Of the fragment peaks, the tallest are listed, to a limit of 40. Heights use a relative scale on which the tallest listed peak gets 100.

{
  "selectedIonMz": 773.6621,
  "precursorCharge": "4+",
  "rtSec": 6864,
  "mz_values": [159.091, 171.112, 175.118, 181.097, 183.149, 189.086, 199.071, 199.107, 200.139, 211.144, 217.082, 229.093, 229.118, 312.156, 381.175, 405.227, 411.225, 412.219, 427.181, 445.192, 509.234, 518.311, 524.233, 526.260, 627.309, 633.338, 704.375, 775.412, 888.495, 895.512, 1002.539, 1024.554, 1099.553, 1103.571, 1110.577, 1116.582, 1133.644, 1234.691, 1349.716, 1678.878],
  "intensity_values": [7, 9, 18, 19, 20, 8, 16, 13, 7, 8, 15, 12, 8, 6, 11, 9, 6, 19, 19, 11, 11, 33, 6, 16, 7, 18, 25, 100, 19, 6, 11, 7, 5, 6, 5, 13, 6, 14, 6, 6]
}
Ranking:
1. ESIDPIEAVRPAWLTPTVNNIAADLMVR	90%
Modifications: none
Molecular formula: C137H223N37O42S
Precursor error: +0.7 ppm
Explained intensity: 86%
Backbone bonds with an ion: 13 of 27
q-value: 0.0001
Source protein: Glycerol-3-phosphate acyltransferase (plsB, P58130)
Position in protein: 488-515
Order taken from the database: E1-S2, I3-D4, P5-R10, P11-T15, P16-V18, M26-V27
Peak identities:
175.118 → y(1)
405.227 → y(3)
518.311 → y(4)
633.338 → y(5)
704.375 → y(6)
775.412 → y(7)
888.495 → y(8)
1002.539 → y(9)
1116.582 → y(10)
217.082 → b(2)
445.192 → b(4)
1110.577 → b(10)
1678.878 → b(15)
1099.553 → y(10)-NH3
199.071 → b(2)-H2O
312.156 → b(3)-H2O
427.181 → b(4)-H2O
524.233 → b(5)-H2O
189.086 → a(2)
171.112 → int(AV)
181.097 → int(TP-H2O)
183.149 → int(PI-CO)
199.107 → int(TP)
211.144 → int(PI)
229.093 → int(NN)
229.118 → int(ID)
411.225 → int(PIEA)
412.219 → int(PTVN)
526.260 → int(PTVNN)
159.091 → imm(W)

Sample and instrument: A multicistronic plasmid carrying several genes relevant to a synthetic cell, forming a partial minimal genome, was expressed in the recombinant PURE cell-free system. Recorded for this sample: material: cell-free expression reaction (PURE system); time: 16 h at 37 °C; extract: tryptic digest. enzyme=trypsin. The experiment used Q Exactive as its mass spectrometer.